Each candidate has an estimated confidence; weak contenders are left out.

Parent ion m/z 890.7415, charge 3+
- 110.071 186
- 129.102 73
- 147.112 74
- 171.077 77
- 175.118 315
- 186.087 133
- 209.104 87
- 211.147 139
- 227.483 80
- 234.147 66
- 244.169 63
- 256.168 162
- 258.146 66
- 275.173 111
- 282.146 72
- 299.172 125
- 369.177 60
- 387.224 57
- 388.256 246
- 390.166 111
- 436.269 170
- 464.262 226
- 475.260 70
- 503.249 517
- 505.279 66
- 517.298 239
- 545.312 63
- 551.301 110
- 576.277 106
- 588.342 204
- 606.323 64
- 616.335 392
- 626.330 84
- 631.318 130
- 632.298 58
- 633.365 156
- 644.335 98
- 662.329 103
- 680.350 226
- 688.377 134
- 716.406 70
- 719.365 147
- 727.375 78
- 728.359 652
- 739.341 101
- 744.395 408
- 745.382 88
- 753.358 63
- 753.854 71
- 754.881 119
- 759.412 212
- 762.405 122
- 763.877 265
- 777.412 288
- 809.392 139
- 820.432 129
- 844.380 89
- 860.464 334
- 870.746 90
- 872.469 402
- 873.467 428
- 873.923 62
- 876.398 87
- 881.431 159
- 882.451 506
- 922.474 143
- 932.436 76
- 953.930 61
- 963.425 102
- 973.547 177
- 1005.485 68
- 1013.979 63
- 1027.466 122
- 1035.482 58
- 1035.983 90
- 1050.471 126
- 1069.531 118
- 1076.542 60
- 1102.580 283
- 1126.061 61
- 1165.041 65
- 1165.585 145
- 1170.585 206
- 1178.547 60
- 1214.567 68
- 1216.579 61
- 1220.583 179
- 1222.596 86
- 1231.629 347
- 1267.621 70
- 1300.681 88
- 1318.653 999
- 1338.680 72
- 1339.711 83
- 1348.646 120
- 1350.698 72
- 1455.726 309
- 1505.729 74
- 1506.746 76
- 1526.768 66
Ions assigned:
mz,ion
110.071,H immonium
175.118,y1
186.087,b2
282.146,b3-NH3
299.172,b3
369.177,b4-NH3
576.277,y5
739.341,y6
753.358,y13++
753.854,y13++ 13C
876.398,y7
953.930,y17++
963.425,y8
1035.482,y18++
1035.983,y18++ 13C
1050.471,b10
1220.583,y11
1348.646,y12
1505.729,y13
Best candidate: QGLSSQYGQTDR[Deamidated]QGLSSHYGQTDR
Confidence: 0.30
Runners-up: QGLSSQYGQTDRQ[Deamidated]GLSSHYGQTDR - 0.05
Measured neutral mass: 2669.203 Da

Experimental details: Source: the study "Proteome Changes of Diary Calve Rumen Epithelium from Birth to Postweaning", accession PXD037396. In terms of species, the sample is from Bos taurus. Sample details: strain: Holstein; material: rumen epithelium. Proteins were cut into peptides with trypsin. Peptides were fragmented with HCD and the spectra were recorded on Q Exactive HF.